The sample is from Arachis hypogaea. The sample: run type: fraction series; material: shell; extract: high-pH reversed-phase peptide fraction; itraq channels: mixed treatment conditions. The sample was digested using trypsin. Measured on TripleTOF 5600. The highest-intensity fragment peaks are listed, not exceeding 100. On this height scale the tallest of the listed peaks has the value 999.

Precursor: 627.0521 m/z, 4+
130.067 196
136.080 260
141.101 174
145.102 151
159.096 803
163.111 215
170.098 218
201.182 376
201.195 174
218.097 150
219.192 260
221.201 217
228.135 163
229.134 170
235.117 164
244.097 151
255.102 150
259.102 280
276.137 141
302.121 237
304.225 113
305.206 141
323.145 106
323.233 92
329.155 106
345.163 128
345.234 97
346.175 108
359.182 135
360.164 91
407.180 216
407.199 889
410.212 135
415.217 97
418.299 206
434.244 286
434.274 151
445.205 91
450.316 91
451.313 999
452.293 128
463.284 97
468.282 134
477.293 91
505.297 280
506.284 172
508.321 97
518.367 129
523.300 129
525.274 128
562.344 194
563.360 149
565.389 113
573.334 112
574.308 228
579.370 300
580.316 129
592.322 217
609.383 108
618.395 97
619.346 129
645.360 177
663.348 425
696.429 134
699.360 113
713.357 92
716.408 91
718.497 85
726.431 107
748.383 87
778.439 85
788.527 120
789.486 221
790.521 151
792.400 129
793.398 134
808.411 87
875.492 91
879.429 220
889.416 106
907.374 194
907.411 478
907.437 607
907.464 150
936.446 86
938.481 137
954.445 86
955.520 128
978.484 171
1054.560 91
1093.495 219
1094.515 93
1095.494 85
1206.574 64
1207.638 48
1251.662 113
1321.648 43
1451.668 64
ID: (+304.21)-EASAEDWINMVNDFQK(+304.21) (very high, 99%)
Modified residues: an iTRAQ 8-plex tag on the N-terminus and an iTRAQ 8-plex tag on K16
Calculated monoisotopic mass: 2504.2467 Da
Error: -26.9 ppm
Matched intensity: 29%
Bonds covered: 13 of 15
From protein: Beta-glucosidase (Ahy_A10g047128, A0A445B1N9)
Protein's organism: Arachis hypogaea
Observed mass: 2504.179 Da
Order not shown by the fragments: N9-M10, N12-D13
Peak identities: 451.313 -> y1, 579.370 -> y2, 726.431 -> y3, 955.520 -> y5, 1054.560 -> y6, 434.244 -> b1, 505.297 -> b2, 592.322 -> b3, 663.348 -> b4, 792.400 -> b5, 907.437 -> b6, 1093.495 -> b7, 1206.574 -> b8, 1451.668 -> b10, 562.344 -> y2-NH3, 938.481 -> y5-NH3, 574.308 -> b3-H2O, 645.360 -> b4-H2O, 889.416 -> b6-H2O, 477.293 -> a2, 879.429 -> a6